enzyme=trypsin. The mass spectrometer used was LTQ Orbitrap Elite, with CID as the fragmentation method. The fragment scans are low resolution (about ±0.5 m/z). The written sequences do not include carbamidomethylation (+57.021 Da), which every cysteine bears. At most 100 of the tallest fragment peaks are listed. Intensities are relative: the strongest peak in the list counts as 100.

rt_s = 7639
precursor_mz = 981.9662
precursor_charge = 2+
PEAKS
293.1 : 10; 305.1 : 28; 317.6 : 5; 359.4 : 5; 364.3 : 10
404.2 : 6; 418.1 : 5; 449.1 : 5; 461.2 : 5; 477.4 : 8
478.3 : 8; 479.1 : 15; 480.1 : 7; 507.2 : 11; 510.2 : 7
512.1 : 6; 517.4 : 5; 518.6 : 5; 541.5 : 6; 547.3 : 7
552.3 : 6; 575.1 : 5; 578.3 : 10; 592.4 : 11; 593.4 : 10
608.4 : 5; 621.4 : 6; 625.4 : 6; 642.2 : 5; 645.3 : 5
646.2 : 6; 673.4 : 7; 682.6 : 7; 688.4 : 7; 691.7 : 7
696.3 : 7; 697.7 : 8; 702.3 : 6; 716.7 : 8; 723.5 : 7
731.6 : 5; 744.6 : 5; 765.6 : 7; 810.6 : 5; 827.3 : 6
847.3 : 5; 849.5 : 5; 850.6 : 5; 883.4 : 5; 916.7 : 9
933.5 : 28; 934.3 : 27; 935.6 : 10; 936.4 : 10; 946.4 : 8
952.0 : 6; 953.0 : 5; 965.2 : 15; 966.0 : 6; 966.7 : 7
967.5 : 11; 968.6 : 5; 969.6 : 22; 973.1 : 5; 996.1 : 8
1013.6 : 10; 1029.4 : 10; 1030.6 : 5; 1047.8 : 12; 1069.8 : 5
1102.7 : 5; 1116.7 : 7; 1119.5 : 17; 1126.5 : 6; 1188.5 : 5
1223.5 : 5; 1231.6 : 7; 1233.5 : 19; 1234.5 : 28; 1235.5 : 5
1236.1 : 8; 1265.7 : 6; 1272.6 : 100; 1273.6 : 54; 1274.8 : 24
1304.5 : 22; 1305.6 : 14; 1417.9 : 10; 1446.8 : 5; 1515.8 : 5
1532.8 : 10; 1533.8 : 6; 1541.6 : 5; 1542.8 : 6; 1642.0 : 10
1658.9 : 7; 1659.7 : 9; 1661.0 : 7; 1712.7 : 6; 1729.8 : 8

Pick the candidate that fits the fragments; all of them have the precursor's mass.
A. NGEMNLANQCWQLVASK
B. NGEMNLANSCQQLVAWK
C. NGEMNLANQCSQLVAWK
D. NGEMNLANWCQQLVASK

Answer: D (NGEMNLANWCQQLVASK). The b and y ions that match come to 11 for A, 6 for B, 6 for C and 13 for D.

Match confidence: very strong, 99%
What each peak is:
mz,ion
305.1,y3
517.4,y5
642.2,b6-NH3
645.3,y6
702.3,a7
827.3,b8-NH3
933.5,y8
1119.5,y9
1233.5,y10
1304.5,y11
1305.6,y11 isotope
1541.6,b13-H2O
1712.7,b15-NH3
1729.8,b15